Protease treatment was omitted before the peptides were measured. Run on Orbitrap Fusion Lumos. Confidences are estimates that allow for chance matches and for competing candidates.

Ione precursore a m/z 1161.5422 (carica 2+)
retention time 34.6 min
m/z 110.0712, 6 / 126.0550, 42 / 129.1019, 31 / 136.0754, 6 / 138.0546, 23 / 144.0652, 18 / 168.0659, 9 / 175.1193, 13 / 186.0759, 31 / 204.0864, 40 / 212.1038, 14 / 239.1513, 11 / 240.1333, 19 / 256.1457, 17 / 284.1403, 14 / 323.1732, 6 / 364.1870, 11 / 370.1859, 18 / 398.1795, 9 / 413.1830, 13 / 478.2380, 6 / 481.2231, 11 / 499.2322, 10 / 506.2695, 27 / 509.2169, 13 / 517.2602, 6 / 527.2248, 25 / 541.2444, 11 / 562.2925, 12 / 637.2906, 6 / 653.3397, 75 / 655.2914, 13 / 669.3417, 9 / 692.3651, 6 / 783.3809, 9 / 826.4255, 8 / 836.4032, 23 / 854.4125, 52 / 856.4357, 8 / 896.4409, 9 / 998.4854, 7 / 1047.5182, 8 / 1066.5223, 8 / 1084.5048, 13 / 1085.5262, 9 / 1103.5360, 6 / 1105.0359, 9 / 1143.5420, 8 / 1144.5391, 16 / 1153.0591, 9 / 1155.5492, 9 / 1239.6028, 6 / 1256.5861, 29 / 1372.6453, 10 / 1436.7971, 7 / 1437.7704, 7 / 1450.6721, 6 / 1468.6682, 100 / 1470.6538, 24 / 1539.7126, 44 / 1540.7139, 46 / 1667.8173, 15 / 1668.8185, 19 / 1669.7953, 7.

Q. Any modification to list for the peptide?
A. No modification to report.

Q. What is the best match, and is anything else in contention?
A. GGPWEQKAPDTASTQDFPSFR
Estimated confidence: 99%
Not ruled out: none close

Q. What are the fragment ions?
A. 175.12 -> y1 | 212.10 -> b3 | 256.15 -> int PW-CO | 284.14 -> int PW | 370.19 -> a4 | 398.18 -> b4 | 413.18 -> int PWE | 499.23 -> a5 | 506.27 -> y4 | 509.22 -> b5-H2O | 527.22 -> b5 | 541.24 -> int PWEQ | 653.34 -> y5 | 655.29 -> b6 | 783.38 -> b7 | 826.43 -> a8 | 836.40 -> b8-H2O | 854.41 -> b8 | 896.44 -> y7 | 1084.50 -> y9 | 1155.55 -> y10 | 1256.59 -> y11 | 1450.67 -> y13-H2O | 1468.67 -> y13 | 1539.71 -> y14 | 1540.71 -> y14 iso1 | 1667.82 -> y15 | 1668.82 -> y15 iso1

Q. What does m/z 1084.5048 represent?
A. The m/z 1084.5048 peak is y9, meaning the last 9 residues (STQDFPSFR), charge 1+.

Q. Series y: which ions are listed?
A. y1, y4, y5, y7, y9, y10, y11, y13, y14 and y15.

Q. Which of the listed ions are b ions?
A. b3, b4, b5, b6, b7 and b8.

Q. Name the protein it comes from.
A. Vigilin-like (LOC103524542, A0A3Q0IN41), residues 958 to 978.